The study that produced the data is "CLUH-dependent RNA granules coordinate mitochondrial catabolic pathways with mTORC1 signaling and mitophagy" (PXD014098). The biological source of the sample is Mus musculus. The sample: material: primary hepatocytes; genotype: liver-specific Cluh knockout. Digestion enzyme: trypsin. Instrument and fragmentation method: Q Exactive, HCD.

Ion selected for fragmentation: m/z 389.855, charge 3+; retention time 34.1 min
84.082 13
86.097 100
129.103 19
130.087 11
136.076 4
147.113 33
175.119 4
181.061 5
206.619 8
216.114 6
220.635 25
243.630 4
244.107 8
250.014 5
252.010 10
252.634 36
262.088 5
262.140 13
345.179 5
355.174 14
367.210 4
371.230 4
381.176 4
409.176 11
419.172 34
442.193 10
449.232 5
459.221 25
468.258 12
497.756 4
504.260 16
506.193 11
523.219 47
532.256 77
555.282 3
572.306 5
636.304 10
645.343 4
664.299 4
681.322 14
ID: M[+15.9949]RDILNM[+15.9949]DK [0.99]
PTMs: oxidation on M1 and oxidation on M7
Molecular formula: C46H82N14O17S2
Monoisotopic mass: 1166.5424 Da
Intensity explained: 74%
Backbone bonds with an ion: 6 of 8
From protein: Carbamoyl-phosphate synthase [ammonia], mitochondrial (Cps1, Q8C196)
Protein positions: 881-889
Peak assignments:
| m/z | ion |
|---|---|
| 84.082 | immonium K-NH3 |
| 86.097 | immonium L/I |
| 129.103 | y1-H2O |
| 130.087 | y1-NH3 |
| 147.113 | y1 |
| 262.088 | int(NM[+15.9949]) |
| 262.140 | y2 |
| 345.179 | y3-CH4SO |
| 355.174 | b3-CH4SO |
| 409.176 | y3 |
| 419.172 | b3 |
| 459.221 | y4-CH4SO |
| 468.258 | b4-CH4SO |
| 504.260 | a4 |
| 506.193 | y4-NH3 |
| 523.219 | y4 |
| 532.256 | b4 |
| 572.306 | y5-CH4SO |
| 636.304 | y5 |
| 645.343 | b5 |